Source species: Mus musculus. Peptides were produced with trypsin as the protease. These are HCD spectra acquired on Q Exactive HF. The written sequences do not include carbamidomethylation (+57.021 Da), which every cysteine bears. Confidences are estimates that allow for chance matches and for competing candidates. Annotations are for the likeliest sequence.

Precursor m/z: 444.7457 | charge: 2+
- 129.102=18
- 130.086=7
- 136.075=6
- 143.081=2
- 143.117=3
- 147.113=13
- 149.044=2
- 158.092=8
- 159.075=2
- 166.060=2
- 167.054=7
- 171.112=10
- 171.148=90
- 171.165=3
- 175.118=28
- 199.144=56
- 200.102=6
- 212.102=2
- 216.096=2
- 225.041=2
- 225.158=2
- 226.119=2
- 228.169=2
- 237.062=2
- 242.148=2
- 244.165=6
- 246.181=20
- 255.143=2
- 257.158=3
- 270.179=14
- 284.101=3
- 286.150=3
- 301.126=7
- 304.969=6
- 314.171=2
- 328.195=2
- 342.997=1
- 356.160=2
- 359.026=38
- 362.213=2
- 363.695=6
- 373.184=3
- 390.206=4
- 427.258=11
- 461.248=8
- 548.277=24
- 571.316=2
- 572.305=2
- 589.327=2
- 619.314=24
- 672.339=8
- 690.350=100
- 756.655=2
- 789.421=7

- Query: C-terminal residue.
  Arginine, symbol R.

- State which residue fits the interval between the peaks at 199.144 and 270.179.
  Gap: 71.035 | Match: alanine (A) | Residue mass: 71.037

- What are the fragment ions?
  internal-AA 143.081
internal-VA-CO 143.117
y1-NH3 158.092
internal-AS 159.075
internal-VA 171.112
a2 171.148
y1 175.118
b2 199.144
internal-SQ 216.096
internal-VAA 242.148
b3 270.179
y2-NH3 286.150
y3-NH3 373.184
y3 390.206
y4 461.248
y5 548.277
y6 619.314
y7-H2O 672.339
y7 690.350
y8 789.421

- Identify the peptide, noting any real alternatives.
  VVAASASQR (99%)

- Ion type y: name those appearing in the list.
  y1, y3, y4, y5, y6, y7 and y8.

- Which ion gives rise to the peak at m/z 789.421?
  Ion: y8. m/z: 789.421. Corresponds to the last 8 residues (VAASASQR), charge 1+.